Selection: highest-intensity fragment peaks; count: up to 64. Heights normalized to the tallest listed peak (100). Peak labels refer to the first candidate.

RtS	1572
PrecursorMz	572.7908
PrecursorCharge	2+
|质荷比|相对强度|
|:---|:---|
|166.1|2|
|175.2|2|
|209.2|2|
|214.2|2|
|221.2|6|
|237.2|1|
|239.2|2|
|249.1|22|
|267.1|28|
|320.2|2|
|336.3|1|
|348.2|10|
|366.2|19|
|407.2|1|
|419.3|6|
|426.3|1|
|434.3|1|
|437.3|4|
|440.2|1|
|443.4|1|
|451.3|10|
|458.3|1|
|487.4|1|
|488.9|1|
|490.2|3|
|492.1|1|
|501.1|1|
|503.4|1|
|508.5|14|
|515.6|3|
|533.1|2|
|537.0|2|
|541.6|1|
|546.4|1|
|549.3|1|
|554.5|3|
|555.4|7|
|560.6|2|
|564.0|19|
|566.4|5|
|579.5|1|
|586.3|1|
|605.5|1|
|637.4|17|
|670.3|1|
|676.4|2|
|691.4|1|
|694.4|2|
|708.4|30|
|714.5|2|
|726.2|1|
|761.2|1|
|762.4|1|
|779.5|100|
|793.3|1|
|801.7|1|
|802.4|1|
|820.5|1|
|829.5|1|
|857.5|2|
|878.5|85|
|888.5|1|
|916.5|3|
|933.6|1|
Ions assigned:
175.2 y1
451.3 y3
566.4 y4
637.4 y5
708.4 y6
779.5 y7
878.5 y8
508.5 y9^2
267.1 b2
366.2 b3
437.3 b4
694.4 b7
249.1 b2-18
348.2 b3-18
419.3 b4-18
490.2 b5-18
676.4 b7-18
564.0 parent-18^2
Best candidate: EHVAAADYLR
Confidence: very strong
Modified residues: none
Chemical formula: C50H77N15O16
Explained intensity: 83%
Bond coverage: 8 of 9
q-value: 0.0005

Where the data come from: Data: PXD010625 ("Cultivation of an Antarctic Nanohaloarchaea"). The study cultivates the Antarctic nanohaloarchaeon Candidatus Nanohaloarchaeum antarcticus and shows it depends on the haloarchaeal host Halorubrum lacusprofundi. Proteomics of an enrichment co-culture rich in the nanohaloarchaeon assessed its metabolic pathways and the very large SPEARE protein. Protein from one culture was separated by gel electrophoresis into molecular-weight slices, and each slice was analysed. Experimental condition: run type: fraction series; organism: Candidatus Nanohaloarchaeum antarcticus with Halorubrum lacusprofundi (enrichment co-culture); material: cells (whole cell protein extract); extract: SDS-PAGE gel slice, in-gel trypsin digest; fraction: gel slice 175-315 kDa. Digestion: trypsin. The mass spectrometer was Orbitrap Fusion Lumos. Fragment masses are of low resolution, good to about 0.5 m/z.